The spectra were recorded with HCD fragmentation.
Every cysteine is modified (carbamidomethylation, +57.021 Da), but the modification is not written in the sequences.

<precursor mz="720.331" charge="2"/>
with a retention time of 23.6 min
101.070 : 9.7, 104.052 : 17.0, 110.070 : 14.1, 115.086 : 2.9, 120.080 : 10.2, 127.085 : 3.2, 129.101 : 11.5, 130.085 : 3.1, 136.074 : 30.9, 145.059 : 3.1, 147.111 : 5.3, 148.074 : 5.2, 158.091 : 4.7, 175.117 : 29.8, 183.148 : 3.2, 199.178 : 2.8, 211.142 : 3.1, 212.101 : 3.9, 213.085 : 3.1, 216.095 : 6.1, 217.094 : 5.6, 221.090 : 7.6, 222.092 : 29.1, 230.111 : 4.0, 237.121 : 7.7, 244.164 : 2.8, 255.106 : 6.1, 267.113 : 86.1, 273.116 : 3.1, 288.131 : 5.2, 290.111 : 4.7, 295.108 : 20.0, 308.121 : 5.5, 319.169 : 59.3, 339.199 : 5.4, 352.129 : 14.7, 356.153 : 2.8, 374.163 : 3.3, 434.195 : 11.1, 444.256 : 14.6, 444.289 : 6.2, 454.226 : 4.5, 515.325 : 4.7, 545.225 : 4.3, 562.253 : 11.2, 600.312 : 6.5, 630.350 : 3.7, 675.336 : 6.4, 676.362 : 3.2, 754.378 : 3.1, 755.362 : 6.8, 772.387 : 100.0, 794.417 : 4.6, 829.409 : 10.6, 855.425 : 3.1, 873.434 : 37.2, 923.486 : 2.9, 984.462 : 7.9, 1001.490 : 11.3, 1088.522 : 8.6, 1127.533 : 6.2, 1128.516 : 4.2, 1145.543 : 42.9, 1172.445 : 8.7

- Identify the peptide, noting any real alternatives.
  * MYGSQTPLQDGSR (0.99)

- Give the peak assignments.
  772.387 y7+; 267.113 a2+; 319.169 y3+; 1145.543 y11+; 873.434 y8+; 136.074 immonium Y; 175.117 y1+; 295.108 b2+; 104.052 immonium M; 352.129 b3+; 1001.490 y9+; 562.253 y5+; 434.195 y4+; 101.070 immonium Q; 1088.522 y10+; 984.462 y9-NH3+; 221.090 internal YG; 755.362 y7-NH3+; 675.336 y6+; 1127.533 y11-H2O+; 216.095 internal SQ; 255.106 internal GSQ-H2O; 308.121 internal YGS; 339.199 internal PLQ; 290.111 internal YGS-H2O; 158.091 y1-NH3+; 454.226 internal PLQD; 545.225 y5-NH3+; 1128.516 y11-NH3+; 230.111 internal QT; 212.101 internal QT-H2O; 374.163 internal GSQT; 183.148 internal PL-CO; 211.142 internal PL; 145.059 internal GS; 273.116 internal GSQ; 754.378 y7-H2O+; 855.425 y8-H2O+